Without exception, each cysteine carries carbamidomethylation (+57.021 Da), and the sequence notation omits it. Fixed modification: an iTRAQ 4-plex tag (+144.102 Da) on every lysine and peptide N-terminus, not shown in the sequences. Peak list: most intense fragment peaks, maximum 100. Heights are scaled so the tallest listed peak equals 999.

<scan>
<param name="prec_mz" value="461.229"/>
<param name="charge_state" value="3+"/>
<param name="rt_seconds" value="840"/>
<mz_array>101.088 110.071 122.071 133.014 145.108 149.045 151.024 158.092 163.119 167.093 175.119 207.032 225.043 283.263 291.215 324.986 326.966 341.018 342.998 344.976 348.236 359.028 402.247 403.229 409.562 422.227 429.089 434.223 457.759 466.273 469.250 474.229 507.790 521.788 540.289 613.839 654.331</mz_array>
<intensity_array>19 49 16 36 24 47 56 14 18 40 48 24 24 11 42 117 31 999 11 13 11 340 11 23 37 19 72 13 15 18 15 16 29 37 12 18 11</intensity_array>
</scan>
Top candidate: GHM[+15.9949]LENHVER
Probability correct: 90%
Calculated mass: 1380.6690 Da
Bond coverage: 4 of 9
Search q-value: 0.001
Protein's organism: Homo sapiens
Observed mass: 1380.665 Da
Fragment ions:
110.071 → Imm-H
175.119 → y1
145.108 → intact tag
403.229 → y3
422.227 → b3-CH4SO
158.092 → y1-NH3
540.289 → y4
654.331 → y5

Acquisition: Source species: Homo sapiens. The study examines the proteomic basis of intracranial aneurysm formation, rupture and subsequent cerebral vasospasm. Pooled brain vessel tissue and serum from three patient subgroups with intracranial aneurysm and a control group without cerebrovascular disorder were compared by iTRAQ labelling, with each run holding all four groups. The protein sample was treated with trypsin for digestion. The measurements used LTQ Orbitrap as the mass spectrometer and HCD for fragmentation.